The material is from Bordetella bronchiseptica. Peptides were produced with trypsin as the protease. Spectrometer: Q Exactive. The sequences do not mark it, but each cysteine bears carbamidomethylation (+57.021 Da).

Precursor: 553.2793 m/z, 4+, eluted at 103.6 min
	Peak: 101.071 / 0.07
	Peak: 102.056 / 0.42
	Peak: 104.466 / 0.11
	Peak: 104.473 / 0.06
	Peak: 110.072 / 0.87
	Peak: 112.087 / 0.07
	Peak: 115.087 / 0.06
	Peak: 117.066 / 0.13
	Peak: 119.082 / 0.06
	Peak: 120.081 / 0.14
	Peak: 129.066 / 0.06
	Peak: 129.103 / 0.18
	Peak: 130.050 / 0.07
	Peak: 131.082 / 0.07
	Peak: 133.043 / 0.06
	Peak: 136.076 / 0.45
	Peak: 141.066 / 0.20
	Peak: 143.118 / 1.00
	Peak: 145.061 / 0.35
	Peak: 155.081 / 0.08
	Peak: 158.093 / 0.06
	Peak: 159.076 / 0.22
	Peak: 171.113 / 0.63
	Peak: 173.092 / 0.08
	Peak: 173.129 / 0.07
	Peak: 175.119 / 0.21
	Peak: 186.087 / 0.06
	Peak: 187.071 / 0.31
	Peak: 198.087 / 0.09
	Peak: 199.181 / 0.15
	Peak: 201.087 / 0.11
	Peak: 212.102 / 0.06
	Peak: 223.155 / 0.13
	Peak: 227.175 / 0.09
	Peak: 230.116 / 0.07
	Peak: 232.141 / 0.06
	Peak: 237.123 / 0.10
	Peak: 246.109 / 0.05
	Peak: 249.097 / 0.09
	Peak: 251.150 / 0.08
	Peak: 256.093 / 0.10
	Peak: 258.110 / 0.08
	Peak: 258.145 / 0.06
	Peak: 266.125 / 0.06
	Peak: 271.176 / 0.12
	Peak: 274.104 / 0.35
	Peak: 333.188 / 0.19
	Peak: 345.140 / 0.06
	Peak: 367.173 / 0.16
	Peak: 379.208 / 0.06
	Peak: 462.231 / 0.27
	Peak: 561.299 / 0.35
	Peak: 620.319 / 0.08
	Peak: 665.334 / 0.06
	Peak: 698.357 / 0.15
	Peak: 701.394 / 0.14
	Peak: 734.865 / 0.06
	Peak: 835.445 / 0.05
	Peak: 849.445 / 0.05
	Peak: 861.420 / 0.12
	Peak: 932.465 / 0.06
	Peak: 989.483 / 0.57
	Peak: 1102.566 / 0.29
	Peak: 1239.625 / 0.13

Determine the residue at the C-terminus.
R = arginine.

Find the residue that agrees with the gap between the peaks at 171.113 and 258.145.
The match is serine (S): gap 87.032, residue mass 87.032.

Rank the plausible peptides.
VASGEAGGITQHIGAYHVETGR (99%)

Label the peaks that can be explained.
101.071 = imm(Q); 102.056 = imm(E); 110.072 = imm(H); 112.087 = imm(R-NH3); 117.066 = internal SG-CO; 129.066 = internal AG; 131.082 = internal AS-CO; 136.076 = imm(Y); 141.066 = internal AS-H2O; 143.118 = a(2); 145.061 = internal SG; 158.093 = y(1)-NH3; 159.076 = internal AS; 171.113 = b(2); 173.092 = internal EA-CO; 175.119 = y(1); 186.087 = internal AGG; 187.071 = internal GE; 201.087 = internal EA; 212.102 = internal TQ-H2O; 223.155 = internal HI-CO; 230.116 = internal TQ; 232.141 = y(2); 251.150 = internal HI; 256.093 = internal SGE-H2O; 258.110 = internal GEA; 258.145 = b(3); 266.125 = internal QH; 274.104 = internal SGE; 333.188 = y(3); 345.140 = internal ASGE; 367.173 = internal TQH; 379.208 = internal QHI; 462.231 = y(4); 561.299 = y(5); 620.319 = y(11)++; 698.357 = y(6); 734.865 = y(13)++; 861.420 = y(7); 932.465 = y(8); 989.483 = y(9); 1102.566 = y(10); 1239.625 = y(11)